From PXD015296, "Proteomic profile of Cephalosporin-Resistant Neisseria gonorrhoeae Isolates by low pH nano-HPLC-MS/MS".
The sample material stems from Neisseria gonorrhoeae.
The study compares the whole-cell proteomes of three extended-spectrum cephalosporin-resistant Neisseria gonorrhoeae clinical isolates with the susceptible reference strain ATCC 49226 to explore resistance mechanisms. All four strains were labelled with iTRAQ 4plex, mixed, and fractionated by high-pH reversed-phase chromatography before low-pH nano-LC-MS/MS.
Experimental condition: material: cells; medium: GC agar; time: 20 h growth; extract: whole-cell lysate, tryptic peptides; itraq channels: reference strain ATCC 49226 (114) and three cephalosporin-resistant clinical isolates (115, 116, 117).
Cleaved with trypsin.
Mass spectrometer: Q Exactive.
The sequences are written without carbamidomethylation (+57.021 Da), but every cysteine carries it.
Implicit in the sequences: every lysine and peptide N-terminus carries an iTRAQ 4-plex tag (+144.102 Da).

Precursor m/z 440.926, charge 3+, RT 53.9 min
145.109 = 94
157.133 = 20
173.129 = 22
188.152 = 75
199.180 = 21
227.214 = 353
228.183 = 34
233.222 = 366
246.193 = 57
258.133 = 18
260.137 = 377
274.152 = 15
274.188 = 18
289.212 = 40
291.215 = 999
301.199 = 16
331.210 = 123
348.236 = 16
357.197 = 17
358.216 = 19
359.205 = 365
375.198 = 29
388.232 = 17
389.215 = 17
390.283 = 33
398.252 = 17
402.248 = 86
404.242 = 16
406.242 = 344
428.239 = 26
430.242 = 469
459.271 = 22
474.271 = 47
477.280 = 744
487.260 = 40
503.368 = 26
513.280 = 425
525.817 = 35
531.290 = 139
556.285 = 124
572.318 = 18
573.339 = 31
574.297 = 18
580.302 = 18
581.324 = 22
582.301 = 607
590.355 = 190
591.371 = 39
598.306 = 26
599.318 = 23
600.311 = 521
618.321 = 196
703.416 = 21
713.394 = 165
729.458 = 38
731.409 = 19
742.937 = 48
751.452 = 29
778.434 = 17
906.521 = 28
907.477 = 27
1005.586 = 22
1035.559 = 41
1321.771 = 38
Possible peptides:
1. DVATSLIADK, probability 0.99
PTMs: only the fixed ones | Chemical formula: C52[13C]6H101N13[15N]2O19 | Explained intensity: 66% | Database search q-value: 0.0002 | Protein's organism: Neisseria gonorrhoeae | Neutral mass: 1319.756 Da
Interpreted peaks:
145.109 = 94 [intact tag]
157.133 = 20 [n/a]
173.129 = 22 [n/a]
188.152 = 75 [n/a]
199.180 = 21 [n/a]
227.214 = 353 [n/a]
228.183 = 34 [n/a]
233.222 = 366 [n/a]
246.193 = 57 [n/a]
258.133 = 18 [n/a]
260.137 = 377 [b1]
274.152 = 15 [n/a]
274.188 = 18 [y1-NH3]
289.212 = 40 [n/a]
291.215 = 999 [y1]
301.199 = 16 [n/a]
331.210 = 123 [a2]
348.236 = 16 [n/a]
357.197 = 17 [n/a]
358.216 = 19 [n/a]
359.205 = 365 [b2]
375.198 = 29 [n/a]
388.232 = 17 [y2-H2O]
389.215 = 17 [y2-NH3]
390.283 = 33 [n/a]
398.252 = 17 [n/a]
402.248 = 86 [a3]
404.242 = 16 [n/a]
406.242 = 344 [y2]
428.239 = 26 [n/a]
430.242 = 469 [b3]
459.271 = 22 [y3-H2O]
474.271 = 47 [n/a]
477.280 = 744 [y3]
487.260 = 40 [n/a]
503.368 = 26 [n/a]
513.280 = 425 [b4-H2O]
525.817 = 35 [n/a]
531.290 = 139 [b4]
556.285 = 124 [n/a]
572.318 = 18 [n/a]
573.339 = 31 [y4-NH3]
574.297 = 18 [n/a]
580.302 = 18 [n/a]
581.324 = 22 [n/a]
582.301 = 607 [n/a]
590.355 = 190 [n/a]
591.371 = 39 [n/a]
598.306 = 26 [n/a]
599.318 = 23 [n/a]
600.311 = 521 [b5-H2O]
618.321 = 196 [b5]
703.416 = 21 [a6]
713.394 = 165 [b6-H2O]
729.458 = 38 [n/a]
731.409 = 19 [b6]
742.937 = 48 [n/a]
751.452 = 29 [n/a]
778.434 = 17 [n/a]
906.521 = 28 [n/a]
907.477 = 27 [n/a]
1005.586 = 22 [n/a]
1035.559 = 41 [n/a]
1321.771 = 38 [n/a]